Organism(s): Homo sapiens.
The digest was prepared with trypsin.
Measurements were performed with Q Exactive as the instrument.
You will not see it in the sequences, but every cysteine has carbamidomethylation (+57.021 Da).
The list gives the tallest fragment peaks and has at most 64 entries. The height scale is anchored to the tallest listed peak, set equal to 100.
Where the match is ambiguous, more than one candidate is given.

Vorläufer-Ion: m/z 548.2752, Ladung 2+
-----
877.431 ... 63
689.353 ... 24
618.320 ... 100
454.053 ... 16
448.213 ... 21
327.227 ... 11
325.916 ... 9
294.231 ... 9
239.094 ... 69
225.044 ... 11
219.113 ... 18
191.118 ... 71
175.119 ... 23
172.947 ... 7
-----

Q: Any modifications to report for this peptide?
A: No, none to report.

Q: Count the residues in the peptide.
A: The peptide has 11 residues.

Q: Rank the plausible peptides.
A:
  AFSTAAVASDR (99%)

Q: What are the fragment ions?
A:
175.119 y1
191.118 a2
219.113 b2
448.213 y4
618.320 y6
689.353 y7
877.431 y9

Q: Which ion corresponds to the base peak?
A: The ion y6 gives the peak at m/z 618.320; it corresponds to the last 6 residues (AVASDR), charge 1+.

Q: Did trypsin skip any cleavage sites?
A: Zero missed sites.